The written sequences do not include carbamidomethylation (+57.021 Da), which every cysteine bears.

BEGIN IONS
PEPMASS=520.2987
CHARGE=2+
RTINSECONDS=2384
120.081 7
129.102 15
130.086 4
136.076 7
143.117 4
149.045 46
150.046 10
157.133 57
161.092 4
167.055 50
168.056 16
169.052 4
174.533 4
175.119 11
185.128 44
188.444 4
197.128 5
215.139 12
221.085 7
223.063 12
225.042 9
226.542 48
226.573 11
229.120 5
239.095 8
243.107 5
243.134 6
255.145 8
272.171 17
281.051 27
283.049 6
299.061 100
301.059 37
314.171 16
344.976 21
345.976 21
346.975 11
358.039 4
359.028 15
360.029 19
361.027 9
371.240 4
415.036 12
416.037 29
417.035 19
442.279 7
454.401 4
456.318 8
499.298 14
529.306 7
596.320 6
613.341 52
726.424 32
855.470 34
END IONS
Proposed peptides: {"ALEINGAVPR": "confident"}
PTMs: none
Molecular formula: C45H78N14O14
Mass error: +0.6 ppm
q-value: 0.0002
Source protein: NAD-binding protein (FOMPIDRAFT_153578, S8FIU1)
Neutral mass: 1038.583 Da
Peak labels:
  175.119 y1
  272.171 y2
  371.240 y3
  442.279 y4
  499.298 y5
  613.341 y6
  726.424 y7
  855.470 y8
  185.128 b2
  314.171 b3
  255.145 y2-NH3
  596.320 y6-NH3
  157.133 a2
  243.107 int. NGA

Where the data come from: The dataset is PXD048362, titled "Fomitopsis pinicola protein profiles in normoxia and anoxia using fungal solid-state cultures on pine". In terms of species, the sample is from Fomitopsis pinicola. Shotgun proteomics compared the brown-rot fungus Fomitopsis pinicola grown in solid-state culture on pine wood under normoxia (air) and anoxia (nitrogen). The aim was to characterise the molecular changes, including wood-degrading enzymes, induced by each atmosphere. Proteins were subjected to digestion with trypsin. The mass spectrometer was Orbitrap Exploris 480.